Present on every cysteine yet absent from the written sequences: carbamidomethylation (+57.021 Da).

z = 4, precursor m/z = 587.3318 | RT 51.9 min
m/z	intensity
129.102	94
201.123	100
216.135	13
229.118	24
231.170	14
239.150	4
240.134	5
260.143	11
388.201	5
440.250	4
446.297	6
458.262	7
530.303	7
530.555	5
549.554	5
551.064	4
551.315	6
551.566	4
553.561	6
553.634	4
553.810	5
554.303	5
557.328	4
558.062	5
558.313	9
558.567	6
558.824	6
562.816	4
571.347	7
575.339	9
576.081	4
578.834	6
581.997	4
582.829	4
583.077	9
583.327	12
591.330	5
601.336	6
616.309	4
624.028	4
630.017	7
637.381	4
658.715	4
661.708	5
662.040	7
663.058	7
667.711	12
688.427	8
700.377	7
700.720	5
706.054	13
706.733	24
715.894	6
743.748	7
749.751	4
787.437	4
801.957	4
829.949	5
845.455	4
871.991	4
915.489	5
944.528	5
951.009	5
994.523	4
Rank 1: DIMKQKSELKQSNKLESKLV - 0.99
PTMs: none
Chemical formula: C101H180N28O33S
Monoisotopic mass: 2345.2988 Da
Matched intensity: 56%
Protein: Kinesin-like protein KIF20B isoform X1 (LOC113499871, A0A7E5W7P1)
Residues: 871-890
Protein's organism: Trichoplusia ni
Observed mass: 2345.298 Da
Cleavage: one end was not made by the enzyme
Order not fixed by the main ion series: D1-I2, K4-Q5, S7-L9, Q11-K14
Peak labels:
| m/z | ion |
|---|---|
| 201.123 | a2 |
| 216.135 | int. KS |
| 229.118 | b2 |
| 231.170 | y2 |
| 260.143 | int. MK |
| 388.201 | int. MKQ |
| 446.297 | y4 |
| 458.262 | int. KSEL |
| 530.303 | y18^4 |
| 530.555 | y18^4 M+1 |
| 553.634 | b14^3 |
| 557.328 | y5-18 |
| 558.313 | y5-17 |
| 575.339 | y5 |
| 582.829 | p-18^4 |
| 583.077 | p-17^4 |
| 583.327 | p-17^4 M+1 |
| 591.330 | b15^3 |
| 601.336 | b10^2 |
| 616.309 | b5 |
| 637.381 | y11^2 |
| 663.058 | y17^3 |
| 688.427 | y6 |
| 706.054 | b18^3 |
| 706.733 | y18^3 |
| 743.748 | b19^3 |
| 801.957 | y14^2 |
| 829.949 | b14^2 |
| 951.009 | b16^2 |
| 994.523 | b17^2 |

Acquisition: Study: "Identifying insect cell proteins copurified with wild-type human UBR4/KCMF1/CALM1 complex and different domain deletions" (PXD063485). The analysed material came from Trichoplusia ni. Experimental condition: strain: High Five cells; material: purified recombinant human UBR4/KCMF1/CALM1 complex with copurified insect proteins; extract: HisTrap affinity and size-exclusion purification. Peptides were produced with Asp-N as the protease. MS/MS on Orbitrap Exploris 480, fragmentation by HCD.